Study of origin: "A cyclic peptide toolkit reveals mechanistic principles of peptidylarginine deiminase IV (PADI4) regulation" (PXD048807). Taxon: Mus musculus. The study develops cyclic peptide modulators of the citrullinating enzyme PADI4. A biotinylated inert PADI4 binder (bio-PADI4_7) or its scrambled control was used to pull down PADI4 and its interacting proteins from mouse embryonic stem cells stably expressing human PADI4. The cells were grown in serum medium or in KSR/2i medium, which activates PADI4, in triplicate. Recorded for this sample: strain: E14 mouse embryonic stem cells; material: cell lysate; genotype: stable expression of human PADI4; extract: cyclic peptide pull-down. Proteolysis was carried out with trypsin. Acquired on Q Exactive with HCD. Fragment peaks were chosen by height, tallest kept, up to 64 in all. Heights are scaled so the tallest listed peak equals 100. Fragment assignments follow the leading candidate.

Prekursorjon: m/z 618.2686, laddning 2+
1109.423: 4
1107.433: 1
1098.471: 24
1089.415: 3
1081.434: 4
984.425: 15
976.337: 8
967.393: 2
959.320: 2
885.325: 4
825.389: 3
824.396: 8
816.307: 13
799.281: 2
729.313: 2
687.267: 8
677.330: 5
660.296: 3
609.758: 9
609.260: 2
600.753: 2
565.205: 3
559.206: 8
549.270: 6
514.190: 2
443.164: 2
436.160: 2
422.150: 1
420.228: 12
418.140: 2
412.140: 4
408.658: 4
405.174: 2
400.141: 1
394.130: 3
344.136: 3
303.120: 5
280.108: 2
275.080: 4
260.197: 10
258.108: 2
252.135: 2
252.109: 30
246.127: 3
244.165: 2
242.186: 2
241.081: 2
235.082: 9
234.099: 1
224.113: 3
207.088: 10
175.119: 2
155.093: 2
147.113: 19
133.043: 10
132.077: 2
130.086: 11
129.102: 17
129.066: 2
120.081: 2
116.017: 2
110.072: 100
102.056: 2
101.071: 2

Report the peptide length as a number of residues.
9 residues long.

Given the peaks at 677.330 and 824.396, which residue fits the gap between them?
The residue mass of phenylalanine (F) is 147.068, which matches the gap of 147.066.

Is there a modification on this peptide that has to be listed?
Yes, the peptide bears carbamidomethylation on C3 and carbamidomethylation on C7.

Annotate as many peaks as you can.
147.113 y1; 260.197 y2; 420.228 y3; 549.270 y4; 677.330 y5; 824.396 y6; 984.425 y7; 1098.471 y8; 252.109 b2; 412.140 b3; 559.206 b4; 280.108 b4^2; 687.267 b5; 344.136 b5^2; 816.307 b6; 408.658 b6^2; 976.337 b7; 1089.415 b8; 129.102 y1-18; 130.086 y1-17; 242.186 y2-18; 660.296 y5-17; 967.393 y7-17; 1081.434 y8-17; 234.099 b2-18; 235.082 b2-17; 394.130 b3-18; 799.281 b6-17; 400.141 b6-17^2; 959.320 b7-17; 224.113 a2; 609.260 p-18^2; 609.758 p-17^2; 258.108 int QE; 275.080 int NC(+57.02); 405.174 int FQE; 418.140 int QEC(+57.02); 422.150 int NC(+57.02)F; 565.205 int C(+57.02)FQE; 101.071 imm(Q); 102.056 imm(E); 110.072 imm(H); 120.081 imm(F); 133.043 imm(C(cam))

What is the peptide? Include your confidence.
HNC(+57.02)FQEC(+57.02)LK [99%]

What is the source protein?
Isoleucine--tRNA ligase, cytoplasmic (Iars1, Q8BU30), residues 25 to 33.